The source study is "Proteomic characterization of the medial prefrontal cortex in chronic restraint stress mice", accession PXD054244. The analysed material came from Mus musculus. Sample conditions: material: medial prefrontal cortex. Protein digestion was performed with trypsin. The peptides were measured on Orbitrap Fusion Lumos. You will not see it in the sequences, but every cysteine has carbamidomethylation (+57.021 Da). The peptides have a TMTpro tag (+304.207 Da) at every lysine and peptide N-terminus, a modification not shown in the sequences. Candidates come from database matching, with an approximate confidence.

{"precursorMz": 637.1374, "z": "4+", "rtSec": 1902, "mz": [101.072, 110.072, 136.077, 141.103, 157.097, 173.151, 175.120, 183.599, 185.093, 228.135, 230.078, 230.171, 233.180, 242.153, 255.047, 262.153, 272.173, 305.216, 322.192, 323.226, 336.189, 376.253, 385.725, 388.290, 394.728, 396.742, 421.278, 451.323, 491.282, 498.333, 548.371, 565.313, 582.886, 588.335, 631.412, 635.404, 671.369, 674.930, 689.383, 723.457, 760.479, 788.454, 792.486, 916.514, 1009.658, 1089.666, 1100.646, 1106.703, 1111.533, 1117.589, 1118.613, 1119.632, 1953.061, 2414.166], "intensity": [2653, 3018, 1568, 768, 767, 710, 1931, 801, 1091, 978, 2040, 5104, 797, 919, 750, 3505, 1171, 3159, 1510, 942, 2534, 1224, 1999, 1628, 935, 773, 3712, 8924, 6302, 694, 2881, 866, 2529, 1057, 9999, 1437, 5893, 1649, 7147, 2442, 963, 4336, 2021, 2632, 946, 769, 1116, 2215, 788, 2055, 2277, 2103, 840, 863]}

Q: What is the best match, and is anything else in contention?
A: ADPTVQLAPSPPKSPK (prob. 99%)

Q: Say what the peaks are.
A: 451.323 -> y1 | 548.371 -> y2 | 635.404 -> y3 | 582.886 -> y5²⁺ | 631.412 -> y6²⁺ | 421.278 -> y6³⁺ | 674.930 -> y7²⁺ | 723.457 -> y8²⁺ | 376.253 -> b1 | 491.282 -> b2 | 588.335 -> b3 | 689.383 -> b4 | 788.454 -> b5 | 916.514 -> b6 | 671.369 -> b4-H2O | 157.097 -> PS-CO internal | 185.093 -> PS internal | 228.135 -> VQ internal | 242.153 -> QL internal | 101.072 -> Imm-Q | 305.216 -> intact tag

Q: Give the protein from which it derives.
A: Protein piccolo (Pclo, Q9QYX7), residues 3536 to 3551.

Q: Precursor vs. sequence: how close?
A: Compared with the calculated m/z (637.1347), the error amounts to +4.2 ppm.

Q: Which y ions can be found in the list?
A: y1, y2, y3, y5, y6, y7 and y8.